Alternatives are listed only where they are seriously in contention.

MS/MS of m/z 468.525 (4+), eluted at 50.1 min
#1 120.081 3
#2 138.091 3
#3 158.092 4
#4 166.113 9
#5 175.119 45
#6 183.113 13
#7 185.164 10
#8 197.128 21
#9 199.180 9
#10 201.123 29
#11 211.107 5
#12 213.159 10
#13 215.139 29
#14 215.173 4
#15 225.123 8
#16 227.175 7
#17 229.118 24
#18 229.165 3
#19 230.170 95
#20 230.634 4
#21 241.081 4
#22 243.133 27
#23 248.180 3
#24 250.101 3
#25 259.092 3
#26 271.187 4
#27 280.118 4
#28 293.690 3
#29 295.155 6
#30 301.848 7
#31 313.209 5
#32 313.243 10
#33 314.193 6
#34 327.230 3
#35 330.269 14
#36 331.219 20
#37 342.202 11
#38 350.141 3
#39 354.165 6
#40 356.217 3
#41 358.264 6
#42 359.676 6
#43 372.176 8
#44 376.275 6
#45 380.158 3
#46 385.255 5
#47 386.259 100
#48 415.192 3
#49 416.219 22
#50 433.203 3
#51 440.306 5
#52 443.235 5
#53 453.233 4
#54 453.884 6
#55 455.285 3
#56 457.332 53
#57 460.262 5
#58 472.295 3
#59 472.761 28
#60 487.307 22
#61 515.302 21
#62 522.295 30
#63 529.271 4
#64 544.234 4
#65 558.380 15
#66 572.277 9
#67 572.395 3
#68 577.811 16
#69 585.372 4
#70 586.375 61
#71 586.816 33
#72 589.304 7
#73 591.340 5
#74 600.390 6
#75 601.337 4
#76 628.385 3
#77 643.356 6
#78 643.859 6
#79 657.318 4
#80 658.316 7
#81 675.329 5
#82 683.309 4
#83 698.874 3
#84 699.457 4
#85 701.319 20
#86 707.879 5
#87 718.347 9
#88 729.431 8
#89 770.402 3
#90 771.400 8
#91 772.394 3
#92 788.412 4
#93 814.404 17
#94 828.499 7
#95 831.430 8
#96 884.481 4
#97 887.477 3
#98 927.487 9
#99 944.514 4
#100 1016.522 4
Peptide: VK[+229.1629]ELEVLLEEERR - almost certain, 99%
Molecular formula: C79[13C]4H144N21[15N]O26; Explained intensity: 72%; Bonds covered: 12 of 12; Protein match: Paramyosin (A0A286QYA2); Protein positions: 573-585; Precursor neutral mass: 1870.071 Da
Identified fragments:
* 158.09 = y1-NH3+
* 166.11 = y2++
* 175.12 = y1+
* 185.16 = internal VL-CO
* 199.18 = internal LL-CO
* 201.12 = internal EV-CO
* 211.11 = internal EV-H2O
* 213.16 = internal VL
* 215.14 = internal EL-CO
* 225.12 = internal EL-H2O
* 227.18 = internal LL
* 229.12 = internal EV
* 230.17 = cleaved tag
* 230.63 = y3++
* 241.08 = internal EE-H2O
* 243.13 = internal EL
* 259.09 = internal EE
* 293.69 = b3++
* 295.16 = y4++
* 313.21 = y2-H2O+
* 314.19 = y2-NH3+
* 331.22 = y2+
* 342.20 = internal LEV
* 354.17 = internal ELE-H2O
* 356.22 = internal LLE
* 359.68 = y5++
* 372.18 = internal ELE
* 415.19 = internal EER
* 416.22 = y6++
* 440.31 = b2-NH3+
* 443.24 = y3-NH3+
* 455.29 = b6-H2O++
* 457.33 = b2+
* 460.26 = y3+
* 472.76 = y7++
* 487.31 = internal K[+229.1629]E
* 522.30 = y8++
* 544.23 = internal EEER
* 558.38 = a3+
* 572.28 = y4-NH3+
* 577.81 = y9-H2O++
* 586.38 = b3+
* 586.82 = y9++
* 589.30 = y4+
* 591.34 = y12+++
* 600.39 = internal K[+229.1629]EL
* 643.36 = y10++
* 643.86 = y10++ iso1
* 698.87 = y11-H2O++
* 699.46 = b4+
* 701.32 = y5-NH3+
* 707.88 = y11++
* 718.35 = y5+
* 729.43 = internal K[+229.1629]ELE
* 814.40 = y6-NH3+
* 828.50 = b5+
* 831.43 = y6+
* 927.49 = y7-NH3+
* 944.51 = y7+

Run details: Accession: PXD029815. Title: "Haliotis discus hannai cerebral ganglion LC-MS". Biological source: Haliotis discus hannai. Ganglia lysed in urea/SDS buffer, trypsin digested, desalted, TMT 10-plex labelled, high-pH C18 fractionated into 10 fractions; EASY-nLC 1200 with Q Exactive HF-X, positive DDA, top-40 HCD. Sample conditions: run type: fraction series; material: cerebral ganglion; time of day: 00:00 (group D) and 12:00 (group L) mixed in TMT set. Cleaved with trypsin. Acquired with HCD fragmentation.